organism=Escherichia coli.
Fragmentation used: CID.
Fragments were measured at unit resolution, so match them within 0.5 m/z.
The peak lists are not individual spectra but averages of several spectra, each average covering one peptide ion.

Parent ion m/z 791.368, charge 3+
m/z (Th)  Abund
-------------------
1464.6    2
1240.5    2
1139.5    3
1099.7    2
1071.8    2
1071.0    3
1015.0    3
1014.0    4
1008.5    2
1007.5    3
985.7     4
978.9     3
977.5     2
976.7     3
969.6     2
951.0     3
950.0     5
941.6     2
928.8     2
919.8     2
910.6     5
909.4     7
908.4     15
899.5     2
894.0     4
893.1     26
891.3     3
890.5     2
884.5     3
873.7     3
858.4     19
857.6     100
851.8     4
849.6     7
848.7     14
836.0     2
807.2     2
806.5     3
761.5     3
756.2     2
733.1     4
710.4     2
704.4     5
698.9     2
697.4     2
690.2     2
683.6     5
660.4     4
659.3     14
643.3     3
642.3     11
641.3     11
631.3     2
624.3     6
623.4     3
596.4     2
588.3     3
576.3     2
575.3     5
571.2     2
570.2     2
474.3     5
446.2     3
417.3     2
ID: TSDVNAAPGYQNFVGFETGANGR, 0.99
Monoisotopic mass: 2371.0829 Da | Intensity explained: 67% | Backbone bonds with an ion: 13 of 22 | From protein: Colicin I receptor (cirA, P17315) | Residues: 491-513 | Taxon: Escherichia coli | Order not fixed by the main ion series: T1-V4, N5-A6, P8-Y10, Q11-F13, G22-R23
Explained peaks:
y16^2 857.6
y17^2 893.1
y9 908.4
b7 659.3
y16-H2O^2 848.7
b7-NH3 642.3
b7-H2O 641.3
y9 iso1 909.4
y5 474.3
y6 575.3
y7 704.4
b18^2 950.0
b7 iso1 660.4
y19^2 985.7
b20^2 1014.0
b6 588.3
b15^2 761.5
y10 1007.5
b7-NH3 iso1 643.3
b21^2 1071.0
y13^2 698.9
a7 631.3
b17^2 899.5
y10 iso1 1008.5
y4 417.3
y6 iso1 576.3